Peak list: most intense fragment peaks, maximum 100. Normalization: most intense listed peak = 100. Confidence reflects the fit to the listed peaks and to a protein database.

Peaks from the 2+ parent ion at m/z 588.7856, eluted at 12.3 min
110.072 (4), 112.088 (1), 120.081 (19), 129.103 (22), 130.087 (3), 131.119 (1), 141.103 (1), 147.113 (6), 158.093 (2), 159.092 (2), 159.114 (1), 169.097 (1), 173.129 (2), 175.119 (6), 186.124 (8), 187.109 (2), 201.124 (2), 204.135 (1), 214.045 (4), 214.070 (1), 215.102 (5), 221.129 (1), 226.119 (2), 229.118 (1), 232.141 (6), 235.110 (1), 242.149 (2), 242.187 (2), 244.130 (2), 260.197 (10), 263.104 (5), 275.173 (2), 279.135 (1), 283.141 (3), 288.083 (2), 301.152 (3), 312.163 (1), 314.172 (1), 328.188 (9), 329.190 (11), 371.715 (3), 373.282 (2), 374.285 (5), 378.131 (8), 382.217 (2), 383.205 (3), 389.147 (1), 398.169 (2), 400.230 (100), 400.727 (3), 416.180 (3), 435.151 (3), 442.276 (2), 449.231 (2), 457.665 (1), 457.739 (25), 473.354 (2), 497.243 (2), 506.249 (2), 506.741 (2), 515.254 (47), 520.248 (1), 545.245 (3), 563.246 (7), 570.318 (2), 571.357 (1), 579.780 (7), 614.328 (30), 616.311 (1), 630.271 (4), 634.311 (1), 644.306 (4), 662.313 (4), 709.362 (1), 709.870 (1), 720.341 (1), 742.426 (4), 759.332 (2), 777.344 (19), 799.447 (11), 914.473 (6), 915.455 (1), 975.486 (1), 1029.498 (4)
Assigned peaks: 400.230 [y4]; 515.254 [y5]; 614.328 [y6]; 457.739 [y9++]; 120.081 [imm(F)]; 777.344 [b7]; 799.447 [y8]; 186.124 [internal GK]; 378.131 [b3]; 563.246 [b5]; 579.780 [prec-H2O++]; 914.473 [y9]; 232.141 [y2]; 175.119 [y1]; 215.102 [internal VD]; 263.104 [b2]; 742.426 [y7]; 662.313 [b6]; 1029.498 [y10]; 644.306 [b6-H2O]; 301.152 [internal DGK]; 435.151 [b4]; 383.205 [y4-NH3]; 371.715 [y7++]; 416.180 [internal N[+0.9840]DGK]; 497.243 [y5-H2O]; 187.109 [internal VD-CO]; 226.119 [internal PAG]; 506.249 [y10-H2O++]; 759.332 [b7-H2O]; 158.093 [y1-NH3]; 506.741 [y10-NH3++]; 449.231 [y9-NH3++]; 288.083 [internal N[+0.9840]DG]; 112.088 [imm(R-NH3)]; 141.103 [internal PA-CO]; 169.097 [internal PA]; 235.110 [a2]
Ranking:
1. FN[+0.9840]DGKVDPAGR, 99%
Mods: deamidation on N2
Elemental formula: C50H77N15O18
Monoisotopic mass: 1175.5571 Da
Intensity explained: 73%
Protein: Regucalcin (rgn, Q6TLF6)
Species: Danio rerio
Residues the ladder does not order: P8-A9

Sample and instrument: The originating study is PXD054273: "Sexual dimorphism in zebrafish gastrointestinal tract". The sample derives from Danio rerio. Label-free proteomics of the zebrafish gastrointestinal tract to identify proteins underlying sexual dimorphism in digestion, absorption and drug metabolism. Digestion protease: trypsin. The instrument was Q Exactive HF, and the fragmentation method was HCD.